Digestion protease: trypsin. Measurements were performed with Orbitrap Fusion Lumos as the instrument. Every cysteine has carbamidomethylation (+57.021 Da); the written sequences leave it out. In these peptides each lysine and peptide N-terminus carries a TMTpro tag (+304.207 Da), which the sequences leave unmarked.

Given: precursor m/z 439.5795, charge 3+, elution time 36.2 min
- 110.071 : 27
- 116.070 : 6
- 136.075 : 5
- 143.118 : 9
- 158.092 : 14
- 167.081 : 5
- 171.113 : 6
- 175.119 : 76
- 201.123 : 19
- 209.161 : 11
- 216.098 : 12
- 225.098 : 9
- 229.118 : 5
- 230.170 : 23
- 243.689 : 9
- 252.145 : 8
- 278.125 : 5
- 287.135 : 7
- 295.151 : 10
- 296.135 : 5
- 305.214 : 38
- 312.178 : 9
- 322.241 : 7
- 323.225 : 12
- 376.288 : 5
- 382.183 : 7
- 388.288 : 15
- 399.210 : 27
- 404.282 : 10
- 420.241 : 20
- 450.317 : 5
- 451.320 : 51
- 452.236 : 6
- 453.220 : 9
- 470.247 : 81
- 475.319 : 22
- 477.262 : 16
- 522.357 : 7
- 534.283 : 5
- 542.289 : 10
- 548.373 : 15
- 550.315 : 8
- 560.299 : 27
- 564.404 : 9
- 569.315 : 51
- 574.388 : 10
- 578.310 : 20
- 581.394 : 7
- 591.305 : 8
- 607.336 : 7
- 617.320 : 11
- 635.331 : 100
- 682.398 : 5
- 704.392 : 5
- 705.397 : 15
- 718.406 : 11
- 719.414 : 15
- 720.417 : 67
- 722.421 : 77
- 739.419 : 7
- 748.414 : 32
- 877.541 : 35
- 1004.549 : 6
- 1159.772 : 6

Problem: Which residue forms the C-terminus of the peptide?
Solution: That is arginine (R).

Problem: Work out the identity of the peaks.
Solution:
* 175.119 = y1 +R
* 312.178 = y2 +H
* 399.210 = y3 +S
* 470.247 = y4 +A
* 569.315 = y5 +V
* 682.398 = y6 +L
* 739.419 = y7 +G
* 420.241 = b1 +D
* 477.262 = b2 +G
* 578.310 = b3 +T
* 635.331 = b4 +G
* 748.414 = b5 +L
* 158.092 = y1-NH3
* 295.151 = y2-NH3
* 382.183 = y3-NH3
* 452.236 = y4-H2O
* 453.220 = y4-NH3
* 560.299 = b3-H2O
* 617.320 = b4-H2O
* 550.315 = a3
* 607.336 = a4
* 720.417 = a5
* 143.118 = internal GL-CO
* 171.113 = internal GL
* 216.098 = internal GTG
* 225.098 = internal SH
* 278.125 = internal ASH-H2O
* 296.135 = internal ASH
* 110.071 = imm. H
* 305.214 = tag ion

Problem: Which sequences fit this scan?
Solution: DGTGLVASHR
ID confidence: 99%
Next best: none

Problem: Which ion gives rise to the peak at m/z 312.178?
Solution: The peak at m/z 312.178 is y2: the last 2 residues (HR), charge 1+.

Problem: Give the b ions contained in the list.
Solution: b1, b2, b3, b4 and b5.